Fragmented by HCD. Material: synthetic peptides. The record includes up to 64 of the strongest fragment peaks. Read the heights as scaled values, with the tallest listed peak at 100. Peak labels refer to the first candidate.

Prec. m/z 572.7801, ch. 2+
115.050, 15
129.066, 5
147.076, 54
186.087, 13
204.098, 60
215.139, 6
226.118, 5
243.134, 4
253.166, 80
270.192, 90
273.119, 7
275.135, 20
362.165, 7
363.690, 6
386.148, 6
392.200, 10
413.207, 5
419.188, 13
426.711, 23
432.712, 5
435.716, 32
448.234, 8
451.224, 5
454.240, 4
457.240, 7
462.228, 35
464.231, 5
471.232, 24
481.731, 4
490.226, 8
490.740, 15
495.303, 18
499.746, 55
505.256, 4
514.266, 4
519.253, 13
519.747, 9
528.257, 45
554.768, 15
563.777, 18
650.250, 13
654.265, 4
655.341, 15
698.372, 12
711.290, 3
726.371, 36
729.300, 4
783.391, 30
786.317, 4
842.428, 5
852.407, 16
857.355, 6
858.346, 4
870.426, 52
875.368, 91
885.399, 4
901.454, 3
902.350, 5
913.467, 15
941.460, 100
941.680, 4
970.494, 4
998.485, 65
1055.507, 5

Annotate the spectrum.
115.050 int(GG)
129.066 y2-H2O
147.076 y2
186.087 y3-H2O
204.098 y3
226.118 int(PQ)
253.166 b2-NH3
270.192 b2
273.119 int(GSAG)
275.135 y4
362.165 y5
363.690 b6++
386.148 int(PQC(+57.02))
392.200 b7++
419.188 y6
426.711 b8-H2O++
435.716 b8++
462.228 b9-H2O++
471.232 b9++
490.226 y7
490.740 b10-H2O++
495.303 b4
499.746 b10++
519.253 b11-H2O++
519.747 b11-NH3++
528.257 b11++
563.777 precursor-H2O++
650.250 y8
698.372 a6
726.371 b6
783.391 b7
842.428 a8
852.407 b8-H2O
857.355 y10-H2O
858.346 y10-NH3
870.426 b8
875.368 y10
913.467 a9
941.460 b9
970.494 a10
998.485 b10
1055.507 b11

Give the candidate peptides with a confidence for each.
LRPQC(+57.02)AGSAGGA, probability 99%

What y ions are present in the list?
y2, y3, y4, y5, y6, y7, y8 and y10.

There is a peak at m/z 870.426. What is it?
m/z 870.426 is assigned as b8, that is, the first 8 residues (LRPQCAGS), charge 1+.